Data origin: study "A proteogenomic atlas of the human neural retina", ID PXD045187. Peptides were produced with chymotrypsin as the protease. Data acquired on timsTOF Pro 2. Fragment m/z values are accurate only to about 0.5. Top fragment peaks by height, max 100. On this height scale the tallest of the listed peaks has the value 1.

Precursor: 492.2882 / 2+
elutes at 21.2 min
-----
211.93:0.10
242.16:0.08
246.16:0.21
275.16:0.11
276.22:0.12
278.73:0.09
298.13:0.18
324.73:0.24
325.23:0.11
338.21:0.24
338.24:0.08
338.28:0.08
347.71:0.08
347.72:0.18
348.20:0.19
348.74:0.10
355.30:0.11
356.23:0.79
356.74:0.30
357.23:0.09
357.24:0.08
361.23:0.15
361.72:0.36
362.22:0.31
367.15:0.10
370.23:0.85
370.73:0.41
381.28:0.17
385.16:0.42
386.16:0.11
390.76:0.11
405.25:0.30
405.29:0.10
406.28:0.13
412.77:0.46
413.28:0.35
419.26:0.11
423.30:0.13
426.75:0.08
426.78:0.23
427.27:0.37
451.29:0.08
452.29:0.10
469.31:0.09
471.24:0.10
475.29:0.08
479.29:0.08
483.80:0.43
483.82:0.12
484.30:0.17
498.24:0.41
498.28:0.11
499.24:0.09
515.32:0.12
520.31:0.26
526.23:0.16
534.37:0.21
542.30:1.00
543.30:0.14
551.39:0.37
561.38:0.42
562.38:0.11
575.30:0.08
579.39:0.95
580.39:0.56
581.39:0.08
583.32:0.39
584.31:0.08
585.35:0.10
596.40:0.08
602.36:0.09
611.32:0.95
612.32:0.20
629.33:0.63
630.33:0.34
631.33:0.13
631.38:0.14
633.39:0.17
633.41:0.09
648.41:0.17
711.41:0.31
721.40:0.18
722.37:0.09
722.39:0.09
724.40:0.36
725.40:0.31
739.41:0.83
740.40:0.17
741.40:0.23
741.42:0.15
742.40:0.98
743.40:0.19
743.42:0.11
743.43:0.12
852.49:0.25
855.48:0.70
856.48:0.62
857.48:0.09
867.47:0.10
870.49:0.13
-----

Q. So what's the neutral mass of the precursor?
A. 982.562 Da, where the mass equals 2 times (m/z − 1.00728).

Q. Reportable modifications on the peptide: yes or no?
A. Yes, it bears carbamidomethylation on C6.

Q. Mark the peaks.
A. 405.25 y3 +C(cam)LL; 542.30 y4 +H; 629.33 y5 +S; 742.40 y6 +L; 855.48 y7 +L; 242.16 b2 +KL; 355.30 b3 +L; 579.39 b5 +SH; 739.41 b6 +C(cam); 852.49 b7 +L; 426.75 b7^2; 338.21 b3-NH3; 561.38 b5-H2O; 721.40 b6-H2O; 543.30 y4 isotope; 630.33 y5 isotope; 740.40 b6 isotope; 743.40 y6 isotope

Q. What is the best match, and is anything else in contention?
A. KLLSHC(cam)LL
Probability correct: 0.99
Not ruled out: nothing close